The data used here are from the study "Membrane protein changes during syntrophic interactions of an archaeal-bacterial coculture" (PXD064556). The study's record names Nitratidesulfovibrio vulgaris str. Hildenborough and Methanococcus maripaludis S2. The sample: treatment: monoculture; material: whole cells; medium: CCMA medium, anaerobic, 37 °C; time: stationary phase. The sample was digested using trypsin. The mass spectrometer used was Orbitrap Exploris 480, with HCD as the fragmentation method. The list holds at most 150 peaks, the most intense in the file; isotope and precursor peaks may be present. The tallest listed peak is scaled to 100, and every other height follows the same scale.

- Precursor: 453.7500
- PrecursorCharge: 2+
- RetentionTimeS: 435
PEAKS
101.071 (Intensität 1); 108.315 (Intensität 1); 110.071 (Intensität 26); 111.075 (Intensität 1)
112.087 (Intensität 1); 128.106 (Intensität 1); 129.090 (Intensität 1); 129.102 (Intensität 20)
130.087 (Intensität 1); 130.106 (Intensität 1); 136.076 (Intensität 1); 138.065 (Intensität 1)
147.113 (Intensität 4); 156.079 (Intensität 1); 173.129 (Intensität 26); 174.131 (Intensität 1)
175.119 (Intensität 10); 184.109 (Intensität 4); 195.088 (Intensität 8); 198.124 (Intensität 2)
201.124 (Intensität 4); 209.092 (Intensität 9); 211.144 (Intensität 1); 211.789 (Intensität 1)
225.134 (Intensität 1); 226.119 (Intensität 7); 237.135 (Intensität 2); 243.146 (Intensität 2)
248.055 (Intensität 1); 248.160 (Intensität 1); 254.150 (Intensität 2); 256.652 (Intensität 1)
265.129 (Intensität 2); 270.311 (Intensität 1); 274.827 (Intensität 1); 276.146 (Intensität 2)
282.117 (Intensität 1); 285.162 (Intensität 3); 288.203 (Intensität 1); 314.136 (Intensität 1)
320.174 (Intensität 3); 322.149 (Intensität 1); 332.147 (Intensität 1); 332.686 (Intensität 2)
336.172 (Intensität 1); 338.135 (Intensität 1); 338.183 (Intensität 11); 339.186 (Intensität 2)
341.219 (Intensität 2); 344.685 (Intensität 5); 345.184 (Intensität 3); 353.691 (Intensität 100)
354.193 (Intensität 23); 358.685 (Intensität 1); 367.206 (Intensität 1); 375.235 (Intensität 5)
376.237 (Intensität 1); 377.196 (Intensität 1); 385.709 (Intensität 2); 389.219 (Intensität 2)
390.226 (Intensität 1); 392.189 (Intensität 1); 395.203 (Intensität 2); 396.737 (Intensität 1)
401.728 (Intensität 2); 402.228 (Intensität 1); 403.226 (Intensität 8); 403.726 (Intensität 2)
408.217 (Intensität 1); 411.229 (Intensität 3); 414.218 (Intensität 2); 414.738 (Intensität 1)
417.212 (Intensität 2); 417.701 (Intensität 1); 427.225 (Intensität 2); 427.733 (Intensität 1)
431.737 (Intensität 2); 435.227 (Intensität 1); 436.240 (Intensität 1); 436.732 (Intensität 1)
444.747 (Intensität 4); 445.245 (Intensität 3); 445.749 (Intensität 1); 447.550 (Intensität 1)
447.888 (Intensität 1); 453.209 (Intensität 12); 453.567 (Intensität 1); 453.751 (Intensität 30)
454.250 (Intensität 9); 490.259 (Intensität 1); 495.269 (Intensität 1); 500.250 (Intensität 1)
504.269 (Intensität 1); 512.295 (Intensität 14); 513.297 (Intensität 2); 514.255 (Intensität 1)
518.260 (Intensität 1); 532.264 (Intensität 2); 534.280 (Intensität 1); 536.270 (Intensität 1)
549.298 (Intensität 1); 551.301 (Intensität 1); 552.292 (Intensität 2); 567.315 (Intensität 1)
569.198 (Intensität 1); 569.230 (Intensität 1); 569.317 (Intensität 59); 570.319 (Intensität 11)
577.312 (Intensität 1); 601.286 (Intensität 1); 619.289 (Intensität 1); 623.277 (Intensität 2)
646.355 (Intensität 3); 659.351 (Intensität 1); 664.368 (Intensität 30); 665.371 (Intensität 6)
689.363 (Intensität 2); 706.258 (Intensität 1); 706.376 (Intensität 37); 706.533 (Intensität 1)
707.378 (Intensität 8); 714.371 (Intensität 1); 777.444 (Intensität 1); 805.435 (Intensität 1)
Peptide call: TVHGHSLR - confident, 99%
Formula: C38H63N15O11
Calculated mass: 905.4831 Da
Precursor mass error: +2.5 ppm
Matched intensity: 71%
Backbone bonds with an ion: 7 of 7
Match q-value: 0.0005
Protein: Methyl-coenzyme M reductase subunit gamma (mcrG, Q6LWZ6)
Species: Methanococcus maripaludis
Neutral mass: 905.485 Da
Order not fixed by the main ion series: none
Explained peaks: [(353.691, "y6²⁺"), (569.317, "y5"), (706.376, "y6"), (453.751, "prec²⁺"), (173.129, "a2"), (110.071, "H immonium"), (354.193, "y6²⁺ M+1"), (512.295, "y4"), (570.319, "y5 M+1"), (338.183, "b3"), (175.119, "y1"), (454.250, "prec²⁺ M+1"), (707.378, "y6 M+1"), (195.088, "HG internal"), (403.226, "y7²⁺"), (375.235, "y3"), (344.685, "y6-H2O²⁺"), (444.747, "prec-H2O²⁺"), (201.124, "b2"), (320.174, "b3-H2O"), (445.245, "prec-H2O²⁺ M+1"), (345.184, "y6-H2O²⁺ M+1"), (285.162, "y5²⁺"), (395.203, "b4"), (513.297, "y4 M+1"), (403.726, "y7²⁺ M+1"), (237.135, "VH internal"), (532.264, "b5"), (339.186, "b3 M+1"), (552.292, "y5-NH3"), (514.255, "b5-H2O"), (551.301, "y5-H2O"), (288.203, "y2"), (504.269, "a5"), (256.652, "y4²⁺"), (112.087, "R-NH3 immonium"), (714.371, "b7-H2O"), (601.286, "b6-H2O"), (174.131, "a2 M+1"), (332.147, "HGH internal"), (495.269, "y4-NH3"), (377.196, "b4-H2O"), (445.749, "prec-H2O²⁺ M+2"), (619.289, "b6"), (376.237, "y3 M+1"), (111.075, "H immonium M+1")]